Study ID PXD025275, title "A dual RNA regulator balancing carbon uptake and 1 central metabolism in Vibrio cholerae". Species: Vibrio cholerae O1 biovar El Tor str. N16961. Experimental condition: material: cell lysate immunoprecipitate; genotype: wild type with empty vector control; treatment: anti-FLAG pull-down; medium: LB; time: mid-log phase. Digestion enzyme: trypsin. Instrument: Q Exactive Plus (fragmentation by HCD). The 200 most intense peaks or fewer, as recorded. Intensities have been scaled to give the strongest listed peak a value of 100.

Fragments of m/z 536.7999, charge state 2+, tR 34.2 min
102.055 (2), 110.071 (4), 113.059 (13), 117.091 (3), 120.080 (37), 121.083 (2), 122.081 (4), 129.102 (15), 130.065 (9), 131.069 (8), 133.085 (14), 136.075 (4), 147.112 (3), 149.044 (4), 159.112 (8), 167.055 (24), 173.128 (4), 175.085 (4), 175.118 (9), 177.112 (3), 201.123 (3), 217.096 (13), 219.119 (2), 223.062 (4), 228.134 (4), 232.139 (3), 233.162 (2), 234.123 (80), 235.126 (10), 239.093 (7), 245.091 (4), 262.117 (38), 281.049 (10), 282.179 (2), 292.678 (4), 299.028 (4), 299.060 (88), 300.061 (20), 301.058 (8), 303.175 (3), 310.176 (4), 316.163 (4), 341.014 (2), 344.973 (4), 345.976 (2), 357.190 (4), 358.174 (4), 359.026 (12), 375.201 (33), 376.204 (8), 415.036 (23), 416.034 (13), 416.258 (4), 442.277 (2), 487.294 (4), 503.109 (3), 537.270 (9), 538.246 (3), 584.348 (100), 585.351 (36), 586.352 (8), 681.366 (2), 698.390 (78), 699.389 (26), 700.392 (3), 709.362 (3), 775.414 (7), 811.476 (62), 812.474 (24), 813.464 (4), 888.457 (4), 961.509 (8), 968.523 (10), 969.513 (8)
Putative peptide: NFLNPALAGR (secure)
Modifications: none
Bond coverage: 8 of 9
Source protein: Na(+)-translocating NADH-quinone reductase subunit B (nqrB, Q9KPS2)
Taxon: Vibrio cholerae
Fragment assignments:
* 175.118 = y1
* 232.139 = y2
* 303.175 = y3
* 416.258 = y4
* 487.294 = y5
* 584.348 = y6
* 292.678 = y6++
* 698.390 = y7
* 811.476 = y8
* 262.117 = b2
* 375.201 = b3
* 681.366 = y7-NH3
* 245.091 = b2-NH3
* 357.190 = b3-H2O
* 358.174 = b3-NH3
* 234.123 = a2
* 228.134 = int LN
* 282.179 = int PAL
* 120.080 = imm. F
* 121.083 = imm. F isotope
* 235.126 = a2 isotope
* 376.204 = b3 isotope
* 585.351 = y6 isotope
* 586.352 = y6 2nd isotope
* 699.389 = y7 isotope
* 700.392 = y7 2nd isotope
* 812.474 = y8 isotope